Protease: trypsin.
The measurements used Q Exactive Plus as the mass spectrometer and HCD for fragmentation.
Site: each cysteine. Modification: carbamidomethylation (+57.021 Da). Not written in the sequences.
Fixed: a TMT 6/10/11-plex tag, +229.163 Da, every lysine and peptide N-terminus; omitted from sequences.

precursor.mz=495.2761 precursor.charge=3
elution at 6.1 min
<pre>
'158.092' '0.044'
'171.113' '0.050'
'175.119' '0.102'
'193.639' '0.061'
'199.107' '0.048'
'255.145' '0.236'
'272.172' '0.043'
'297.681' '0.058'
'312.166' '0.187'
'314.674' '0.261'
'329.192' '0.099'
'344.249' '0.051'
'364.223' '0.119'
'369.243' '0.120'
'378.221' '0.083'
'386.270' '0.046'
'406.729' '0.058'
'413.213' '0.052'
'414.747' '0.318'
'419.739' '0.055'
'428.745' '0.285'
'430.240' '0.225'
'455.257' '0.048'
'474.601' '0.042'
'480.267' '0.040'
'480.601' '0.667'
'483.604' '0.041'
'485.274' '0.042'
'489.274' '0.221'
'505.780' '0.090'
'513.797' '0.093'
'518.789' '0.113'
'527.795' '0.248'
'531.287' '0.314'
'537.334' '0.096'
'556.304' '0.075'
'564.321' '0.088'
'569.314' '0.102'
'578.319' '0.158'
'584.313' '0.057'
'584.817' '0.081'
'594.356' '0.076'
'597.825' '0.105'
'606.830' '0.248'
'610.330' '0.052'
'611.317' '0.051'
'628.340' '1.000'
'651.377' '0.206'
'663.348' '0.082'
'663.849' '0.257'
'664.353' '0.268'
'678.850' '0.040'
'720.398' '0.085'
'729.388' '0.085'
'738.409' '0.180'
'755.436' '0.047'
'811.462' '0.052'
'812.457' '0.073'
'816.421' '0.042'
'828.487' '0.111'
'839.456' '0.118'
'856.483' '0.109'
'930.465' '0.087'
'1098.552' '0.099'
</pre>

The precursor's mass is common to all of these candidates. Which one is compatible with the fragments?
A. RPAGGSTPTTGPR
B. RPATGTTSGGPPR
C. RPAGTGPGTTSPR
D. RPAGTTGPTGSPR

A. The counts of b and y ions that match are 20 for A, 7 for B, 7 for C and 7 for D.

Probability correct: 99%
Fragment ions: 158.09 [y1-NH3], 171.11 [internal-TP-CO], 175.12 [y1], 193.64 [b1++], 199.11 [internal-TP], 255.15 [y2-NH3], 272.17 [y2], 297.68 [b4-NH3++], 312.17 [y3-NH3], 314.67 [y6++], 329.19 [y3], 378.22 [b6++], 386.27 [b1], 413.21 [y4-NH3], 419.74 [b7-H2O++], 428.75 [b7++], 430.24 [y4], 489.27 [parent-H2O+++], 518.79 [b9-H2O++], 527.80 [b9++], 531.29 [y5], 537.33 [b3-NH3], 569.31 [b10-H2O++], 578.32 [b10++], 594.36 [b4-NH3], 597.83 [b11-H2O++], 606.83 [b11++], 610.33 [y6-H2O], 611.32 [y6-NH3], 628.34 [y6], 651.38 [b5-NH3], 729.39 [y7], 738.41 [b6-NH3], 755.44 [b6], 816.42 [y8], 828.49 [a7], 839.46 [b7-NH3], 856.48 [b7], 930.47 [y10], 1098.55 [y12]